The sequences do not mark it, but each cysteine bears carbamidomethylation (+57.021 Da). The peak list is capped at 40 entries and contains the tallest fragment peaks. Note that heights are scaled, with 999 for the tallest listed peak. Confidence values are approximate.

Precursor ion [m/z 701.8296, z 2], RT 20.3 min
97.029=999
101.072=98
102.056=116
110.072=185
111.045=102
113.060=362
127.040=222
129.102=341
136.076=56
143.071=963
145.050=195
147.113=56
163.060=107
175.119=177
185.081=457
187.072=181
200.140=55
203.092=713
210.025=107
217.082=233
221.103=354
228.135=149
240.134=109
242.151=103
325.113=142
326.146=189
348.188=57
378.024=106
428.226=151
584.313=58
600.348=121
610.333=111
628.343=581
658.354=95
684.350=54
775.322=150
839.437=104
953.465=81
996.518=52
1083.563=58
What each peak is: 775.322 (y9) | 428.226 (b4) | 628.343 (b6) | 839.437 (b9) | 187.072 (y2-H2O) | 610.333 (b6-H2O) | 600.348 (a6) | 102.056 (immonium E)
Best match: RVGDVTPGGNASSEG - high
Elemental formula: C55H91N19O24
Calculated mass: 1401.6484 Da
Mass error: -2.7 ppm
Share of listed intensity explained: 18%
Order not fixed by the main ion series: R1-D4, V5-T6, P7-G9, N10-G15

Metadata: The proteins were cleaved with trypsin. Fragmentation was carried out by HCD, with Q Exactive HF as the instrument.